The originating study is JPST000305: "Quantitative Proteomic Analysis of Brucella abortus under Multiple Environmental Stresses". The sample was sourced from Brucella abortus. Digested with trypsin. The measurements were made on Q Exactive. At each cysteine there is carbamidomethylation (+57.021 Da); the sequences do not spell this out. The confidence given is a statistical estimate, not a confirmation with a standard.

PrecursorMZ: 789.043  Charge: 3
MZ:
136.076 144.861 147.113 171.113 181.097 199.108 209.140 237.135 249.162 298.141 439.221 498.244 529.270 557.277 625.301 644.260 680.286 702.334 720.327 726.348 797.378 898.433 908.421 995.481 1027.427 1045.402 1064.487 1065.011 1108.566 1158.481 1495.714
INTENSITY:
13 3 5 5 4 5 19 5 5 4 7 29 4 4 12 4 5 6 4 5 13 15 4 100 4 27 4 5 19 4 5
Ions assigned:
- 147.113: y1 +K
- 439.221: y3 +YE
- 625.301: y4 +W
- 726.348: y5 +T
- 797.378: y6 +A
- 898.433: y7 +T
- 995.481: y8 +P
- 498.244: y8 2+
- 1108.566: y9 +L
- 680.286: b6
- 1045.402: b9 +YSD
- 1158.481: b10 +I
- 1065.011: y18-H2O 2+
- 171.113: int. PT-CO
- 181.097: int. PT-H2O
- 199.108: int. PT
- 557.277: int. PTATW
- 136.076: imm(Y)
Peptide call: MSTTCVYSDIVLPTATWYEK (0.99)
Chemical formula: C106H161N23O34S2
Intensity explained: 79%
Cleavages seen: 11 of 19
Source protein: nitrate reductase (quinone) (narG, Q577B4)
Residues: 777-796
Order taken from the database: M1-V6, Y7-D9, Y18-E19